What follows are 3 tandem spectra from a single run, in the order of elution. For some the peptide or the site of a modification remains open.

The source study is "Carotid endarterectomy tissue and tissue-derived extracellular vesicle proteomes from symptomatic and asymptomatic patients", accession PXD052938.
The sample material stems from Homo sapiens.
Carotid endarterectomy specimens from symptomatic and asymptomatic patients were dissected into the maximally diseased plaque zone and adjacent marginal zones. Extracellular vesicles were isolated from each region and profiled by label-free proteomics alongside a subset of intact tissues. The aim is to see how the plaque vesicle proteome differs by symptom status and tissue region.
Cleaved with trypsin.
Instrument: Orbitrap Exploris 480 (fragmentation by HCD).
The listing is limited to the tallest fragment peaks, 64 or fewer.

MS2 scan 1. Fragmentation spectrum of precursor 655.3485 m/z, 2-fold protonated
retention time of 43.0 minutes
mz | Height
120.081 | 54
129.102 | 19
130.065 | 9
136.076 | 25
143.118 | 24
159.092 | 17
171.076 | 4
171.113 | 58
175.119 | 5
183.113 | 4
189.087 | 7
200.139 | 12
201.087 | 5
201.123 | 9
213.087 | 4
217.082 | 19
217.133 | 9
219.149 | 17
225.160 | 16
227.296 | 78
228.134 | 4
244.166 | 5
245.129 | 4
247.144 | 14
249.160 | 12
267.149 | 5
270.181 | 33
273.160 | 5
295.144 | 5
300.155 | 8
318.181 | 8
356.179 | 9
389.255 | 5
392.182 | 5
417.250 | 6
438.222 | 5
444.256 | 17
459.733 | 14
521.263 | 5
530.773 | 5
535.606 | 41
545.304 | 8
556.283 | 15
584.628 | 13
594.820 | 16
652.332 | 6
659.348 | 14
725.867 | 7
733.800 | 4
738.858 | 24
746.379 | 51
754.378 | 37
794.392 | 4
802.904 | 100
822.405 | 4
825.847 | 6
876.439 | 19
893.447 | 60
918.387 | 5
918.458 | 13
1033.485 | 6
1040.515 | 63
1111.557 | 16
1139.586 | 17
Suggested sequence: VAVFFSNTPTRA
Match probability: 99%
Error: -0.1 ppm
Explained intensity: 38%
Source protein: Collagen alpha-3(VI) chain (COL6A3, P12111)
Order not fixed by the main ion series: V1-A2, P9-A12
Peaks accounted for:
444.256 y_4
545.304 y_5
659.348 y_6
746.379 y_7
893.447 y_8
1040.515 y_9
1139.586 y_10
171.113 b_2
270.181 b_3
417.250 b_4
438.222 y_8-H2O^2
143.118 a_2
389.255 a_4
300.155 TPT internal
318.181 AVF internal
120.081 imm(F)

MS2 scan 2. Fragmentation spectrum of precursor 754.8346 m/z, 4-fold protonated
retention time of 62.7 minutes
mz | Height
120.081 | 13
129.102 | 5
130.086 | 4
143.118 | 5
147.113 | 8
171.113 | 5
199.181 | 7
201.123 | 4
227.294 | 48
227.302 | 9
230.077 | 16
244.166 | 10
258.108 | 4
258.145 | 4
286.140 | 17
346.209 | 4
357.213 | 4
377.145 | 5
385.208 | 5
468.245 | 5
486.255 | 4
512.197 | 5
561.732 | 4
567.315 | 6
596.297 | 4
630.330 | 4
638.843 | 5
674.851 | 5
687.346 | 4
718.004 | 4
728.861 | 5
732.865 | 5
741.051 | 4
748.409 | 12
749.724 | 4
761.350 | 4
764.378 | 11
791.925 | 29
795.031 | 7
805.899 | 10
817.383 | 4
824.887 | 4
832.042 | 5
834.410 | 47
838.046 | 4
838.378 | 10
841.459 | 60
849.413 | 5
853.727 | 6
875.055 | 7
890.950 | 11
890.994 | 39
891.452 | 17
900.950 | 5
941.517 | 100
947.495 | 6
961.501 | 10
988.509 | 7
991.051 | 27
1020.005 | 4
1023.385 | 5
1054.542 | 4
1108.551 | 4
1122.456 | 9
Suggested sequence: DNFQETMEAMHIM[Dioxidation]GFSHEEILSM[Oxidation]LK
Match probability: 10%
Other candidates: DNFQETM[Dioxidation]EAMHIMGFSHEEILSM[Oxidation]LK (confidence 10%); DNFQETMEAM[Dioxidation]HIMGFSHEEILSM[Oxidation]LK (confidence 5%); DNFQETMEAM[Dioxidation]HIM[Oxidation]GFSHEEILSMLK (confidence 5%); another sequence or form (confidence 70%)
The fragments leave the site open.
Peaks accounted for (top candidate):
147.113 y_1
761.350 y_19^3
795.031 y_20^3
838.046 y_21^3
230.077 b_2
377.145 b_3
129.102 y_1-H2O
130.086 y_1-NH3
120.081 imm(F)
838.378 y_21^3 13C

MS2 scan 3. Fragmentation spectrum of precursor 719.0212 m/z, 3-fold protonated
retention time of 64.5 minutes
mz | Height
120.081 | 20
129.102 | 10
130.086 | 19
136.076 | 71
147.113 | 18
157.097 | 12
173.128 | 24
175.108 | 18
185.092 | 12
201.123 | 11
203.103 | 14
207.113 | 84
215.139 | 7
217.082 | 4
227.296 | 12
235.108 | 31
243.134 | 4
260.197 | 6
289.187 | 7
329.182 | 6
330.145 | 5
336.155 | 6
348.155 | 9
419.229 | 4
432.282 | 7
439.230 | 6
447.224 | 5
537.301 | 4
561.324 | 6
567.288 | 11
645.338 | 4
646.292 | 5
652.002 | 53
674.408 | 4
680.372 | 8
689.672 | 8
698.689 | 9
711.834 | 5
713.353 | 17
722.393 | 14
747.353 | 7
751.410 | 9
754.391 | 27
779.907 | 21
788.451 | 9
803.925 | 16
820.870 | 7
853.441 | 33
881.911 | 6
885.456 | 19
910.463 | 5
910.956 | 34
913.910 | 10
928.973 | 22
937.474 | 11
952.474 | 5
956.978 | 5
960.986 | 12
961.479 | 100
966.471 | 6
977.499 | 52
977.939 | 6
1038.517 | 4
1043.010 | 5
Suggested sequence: AYTNFDAERDALNIETAIK
Match probability: 90%
Error: -8.1 ppm
Explained intensity: 39%
Order not fixed by the main ion series: A1-Y2, A7-L12, T16-A17
Peaks accounted for:
147.113 y_1
260.197 y_2
432.282 y_4
561.324 y_5
674.408 y_6
788.451 y_7
722.393 y_13^2
779.907 y_14^2
853.441 y_15^2
910.463 y_16^2
960.986 y_17^2
235.108 b_2
336.155 b_3
129.102 y_1-H2O
130.086 y_1-NH3
952.474 y_17-NH3^2
207.113 a_2
713.353 prec-NH3^3
120.081 imm(F)
136.076 imm(Y)